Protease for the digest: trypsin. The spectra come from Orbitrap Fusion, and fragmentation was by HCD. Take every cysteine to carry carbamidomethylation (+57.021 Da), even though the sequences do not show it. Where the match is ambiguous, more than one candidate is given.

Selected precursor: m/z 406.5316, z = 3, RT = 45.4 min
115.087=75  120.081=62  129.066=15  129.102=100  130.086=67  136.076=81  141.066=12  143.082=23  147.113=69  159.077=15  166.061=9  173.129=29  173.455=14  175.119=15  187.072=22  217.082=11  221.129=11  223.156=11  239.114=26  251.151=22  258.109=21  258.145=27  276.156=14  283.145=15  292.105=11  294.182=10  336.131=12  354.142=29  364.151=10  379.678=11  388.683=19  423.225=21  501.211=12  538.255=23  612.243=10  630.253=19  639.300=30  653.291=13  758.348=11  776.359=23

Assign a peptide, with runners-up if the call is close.
* AAGEIHTDFEK | 0.99

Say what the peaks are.
147.113 y1, 276.156 y2, 423.225 y3, 538.255 y4, 639.300 y5, 776.359 y6, 388.683 y6²⁺, 143.082 b2, 129.102 y1-H2O, 130.086 y1-NH3, 258.145 y2-H2O, 758.348 y6-H2O, 379.678 y6-H2O²⁺, 115.087 a2, 129.066 int(AG), 159.077 int(GE-CO), 187.072 int(GE), 217.082 int(TD), 223.156 int(IH-CO), 239.114 int(HT), 251.151 int(IH), 258.109 int(AGE), 336.131 int(HTD-H2O), 354.142 int(HTD), 364.151 int(TDF), 501.211 int(HTDF), 120.081 immonium F